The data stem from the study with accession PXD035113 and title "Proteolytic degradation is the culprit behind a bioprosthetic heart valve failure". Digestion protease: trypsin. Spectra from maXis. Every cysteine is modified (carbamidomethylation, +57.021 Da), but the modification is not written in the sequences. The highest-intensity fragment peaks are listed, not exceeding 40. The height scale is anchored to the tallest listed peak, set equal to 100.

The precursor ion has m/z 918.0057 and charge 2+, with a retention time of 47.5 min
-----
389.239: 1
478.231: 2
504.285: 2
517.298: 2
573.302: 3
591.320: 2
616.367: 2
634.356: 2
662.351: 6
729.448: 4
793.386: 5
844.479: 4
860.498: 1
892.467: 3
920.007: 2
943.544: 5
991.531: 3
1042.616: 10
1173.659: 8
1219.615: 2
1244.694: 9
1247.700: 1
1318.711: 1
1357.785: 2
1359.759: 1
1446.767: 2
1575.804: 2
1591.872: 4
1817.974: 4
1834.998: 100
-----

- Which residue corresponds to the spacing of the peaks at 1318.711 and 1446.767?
  Here the gap is 128.056, a match for glutamine (Q) with its residue mass of 128.059.

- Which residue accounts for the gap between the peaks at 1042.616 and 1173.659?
  A difference of 131.043 is observed; it matches methionine (M), residue mass 131.040.

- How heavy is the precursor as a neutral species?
  1833.997 Da = 2 × (m/z − 1.00728).

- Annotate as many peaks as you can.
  {"y3": 389.239, "b4": 478.231, "y4": 517.298, "b5-H2O": 573.302, "b5": 591.320, "y5": 616.367, "a6": 634.356, "b6": 662.351, "y6": 729.448, "b7": 793.386, "y7": 844.479, "y15^2": 860.498, "b8": 892.467, "y8": 943.544, "b9": 991.531, "y9": 1042.616, "y10": 1173.659, "y11": 1244.694, "b12": 1318.711, "y12": 1357.785, "b13": 1446.767, "b14": 1575.804, "y14": 1591.872, "parent": 1834.998}

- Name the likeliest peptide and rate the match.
  DKSFLAMVVDIVQELK (firm, 99%)

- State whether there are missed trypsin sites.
  1, located after K2.